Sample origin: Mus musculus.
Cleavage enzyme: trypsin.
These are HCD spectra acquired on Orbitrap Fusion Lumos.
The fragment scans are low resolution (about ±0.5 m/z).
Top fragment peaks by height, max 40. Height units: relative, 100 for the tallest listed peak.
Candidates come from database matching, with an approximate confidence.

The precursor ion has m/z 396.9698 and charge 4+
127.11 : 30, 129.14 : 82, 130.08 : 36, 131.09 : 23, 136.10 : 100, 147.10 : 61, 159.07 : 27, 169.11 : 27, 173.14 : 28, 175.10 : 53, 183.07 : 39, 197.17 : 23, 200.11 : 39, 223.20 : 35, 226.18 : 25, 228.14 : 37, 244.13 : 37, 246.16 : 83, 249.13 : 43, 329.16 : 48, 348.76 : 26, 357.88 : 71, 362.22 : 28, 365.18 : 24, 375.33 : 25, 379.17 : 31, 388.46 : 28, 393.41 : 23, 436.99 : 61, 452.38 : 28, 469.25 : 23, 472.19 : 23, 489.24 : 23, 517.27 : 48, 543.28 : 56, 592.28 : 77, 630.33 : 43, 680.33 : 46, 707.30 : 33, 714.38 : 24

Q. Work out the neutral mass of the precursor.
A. 1583.850 Da = 4 × (m/z − 1.00728).

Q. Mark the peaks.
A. 147.10 -> y1 +K, 246.16 -> y2 +V, 489.24 -> y4 +KD, 714.38 -> y6 +PK, 393.41 -> y7^2 +A, 436.99 -> y8^2 +S, 228.14 -> b2 +NL, 472.19 -> b4 +DE, 129.14 -> y1-H2O, 200.11 -> a2

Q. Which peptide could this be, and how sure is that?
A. NLDEQLSAPKKDVK (0.99)

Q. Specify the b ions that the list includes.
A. b2 and b4.